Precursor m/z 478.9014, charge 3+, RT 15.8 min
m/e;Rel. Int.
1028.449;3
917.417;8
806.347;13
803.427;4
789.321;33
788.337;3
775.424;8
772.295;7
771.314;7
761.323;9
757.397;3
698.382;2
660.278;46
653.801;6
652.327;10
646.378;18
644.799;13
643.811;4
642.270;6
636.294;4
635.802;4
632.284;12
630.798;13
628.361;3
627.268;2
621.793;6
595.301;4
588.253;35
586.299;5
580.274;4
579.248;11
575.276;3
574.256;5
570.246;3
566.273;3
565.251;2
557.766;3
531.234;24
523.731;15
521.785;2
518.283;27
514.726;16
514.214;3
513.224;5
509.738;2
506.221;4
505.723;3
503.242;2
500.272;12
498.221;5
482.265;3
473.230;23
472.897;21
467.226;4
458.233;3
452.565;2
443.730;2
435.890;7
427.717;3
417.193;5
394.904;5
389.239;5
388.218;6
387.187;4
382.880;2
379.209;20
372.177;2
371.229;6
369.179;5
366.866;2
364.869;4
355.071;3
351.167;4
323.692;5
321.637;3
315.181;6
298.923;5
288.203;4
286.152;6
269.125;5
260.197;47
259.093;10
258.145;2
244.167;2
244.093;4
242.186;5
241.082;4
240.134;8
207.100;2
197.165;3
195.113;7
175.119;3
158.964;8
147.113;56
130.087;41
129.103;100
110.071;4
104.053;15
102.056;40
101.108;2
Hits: {"ERMNEEKEELK": 0.99}
Modified residues: none | Molecular formula: C58H99N17O23S | Error: +0.2 ppm | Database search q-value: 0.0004 | Residues whose order the peaks leave open: none
Fragment ions:
129.103,y(1)-H2O
147.113,y(1)
260.197,y(2)
660.278,b(5)
130.087,y(1)-NH3
102.056,a(1)
588.253,b(9) 2+
789.321,b(6)
518.283,y(4)
531.234,b(4)
473.230,precursor-NH3 3+
472.897,precursor-H2O 3+
379.209,y(6)-H2O 2+
646.378,y(5)
514.726,b(8)-H2O 2+
523.731,b(8) 2+
104.053,imm(M)
644.799,b(10) 2+
632.284,a(5)
500.272,y(4)-H2O
579.248,b(9)-H2O 2+
259.093,internal EE
761.323,a(6)
240.134,internal EK-H2O
917.417,b(7)
775.424,y(6)
771.314,b(6)-H2O
435.890,y(10) 3+
772.295,b(6)-NH3
642.270,b(5)-H2O
371.229,y(3)-H2O
315.181,y(5)-NH3 2+
286.152,b(2)
388.218,y(6) 2+
513.224,b(4)-H2O
242.186,y(2)-H2O
417.193,b(3)
389.239,y(3)
269.125,b(2)-NH3
323.692,y(5) 2+
369.179,internal EEK-H2O
387.187,internal EEK
241.082,internal EE-H2O
244.093,internal NE
514.214,b(4)-NH3
1028.449,b(8)-H2O
628.361,y(5)-H2O
575.276,y(9) 2+
566.273,y(9)-H2O 2+
321.637,b(5)-H2O 2+
101.108,imm(K)
258.145,internal EK
503.242,a(4)
372.177,internal EEL
443.730,y(7)-H2O 2+

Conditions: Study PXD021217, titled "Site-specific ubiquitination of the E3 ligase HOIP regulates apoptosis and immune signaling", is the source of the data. The sample under study is from Homo sapiens. Conditions of this sample: strain: HEK293T; material: cells; extract: GST-linear TUBE pulldown, in-gel tryptic digest. The protease here was trypsin. Setup: Q Exactive, HCD.